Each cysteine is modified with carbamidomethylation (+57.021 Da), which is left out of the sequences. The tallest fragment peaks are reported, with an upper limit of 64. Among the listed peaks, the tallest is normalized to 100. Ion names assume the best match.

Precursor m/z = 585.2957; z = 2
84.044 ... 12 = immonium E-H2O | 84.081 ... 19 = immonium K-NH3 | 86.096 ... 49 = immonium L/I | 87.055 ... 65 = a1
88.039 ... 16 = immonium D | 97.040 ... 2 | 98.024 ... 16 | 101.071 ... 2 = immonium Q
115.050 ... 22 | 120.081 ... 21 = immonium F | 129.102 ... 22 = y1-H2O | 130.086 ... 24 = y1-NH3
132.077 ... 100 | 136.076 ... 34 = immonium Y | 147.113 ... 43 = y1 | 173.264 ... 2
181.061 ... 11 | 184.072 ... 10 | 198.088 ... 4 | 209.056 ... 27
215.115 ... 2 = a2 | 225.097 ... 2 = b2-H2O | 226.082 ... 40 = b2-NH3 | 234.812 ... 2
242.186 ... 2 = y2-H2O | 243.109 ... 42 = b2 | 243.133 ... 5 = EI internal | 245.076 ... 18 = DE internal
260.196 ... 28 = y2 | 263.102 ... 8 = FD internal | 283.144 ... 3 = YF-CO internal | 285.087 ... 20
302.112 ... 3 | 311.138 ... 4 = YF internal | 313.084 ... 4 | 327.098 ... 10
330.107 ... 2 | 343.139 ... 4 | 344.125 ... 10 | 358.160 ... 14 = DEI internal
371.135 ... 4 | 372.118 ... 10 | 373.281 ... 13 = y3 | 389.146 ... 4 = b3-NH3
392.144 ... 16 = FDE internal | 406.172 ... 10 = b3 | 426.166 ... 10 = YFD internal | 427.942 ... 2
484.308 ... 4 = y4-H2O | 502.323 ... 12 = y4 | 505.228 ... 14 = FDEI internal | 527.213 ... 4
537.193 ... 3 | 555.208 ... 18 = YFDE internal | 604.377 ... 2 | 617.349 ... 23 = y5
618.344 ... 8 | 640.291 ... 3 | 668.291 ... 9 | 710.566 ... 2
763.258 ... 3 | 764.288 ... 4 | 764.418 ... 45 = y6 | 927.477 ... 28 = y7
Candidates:
1. NQYFDEIIK (almost certain)
Modified residues: none; Elemental formula: C54H80N12O17; Precursor mass error: +0.3 ppm; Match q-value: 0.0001; Protein: Polyribonucleotide nucleotidyltransferase (pnp, O25812); Location: 251-259; Precursor neutral mass: 1168.577 Da

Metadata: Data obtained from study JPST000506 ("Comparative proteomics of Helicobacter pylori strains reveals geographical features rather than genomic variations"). Sample conditions: organism: Helicobacter pylori. For digestion, trypsin was used.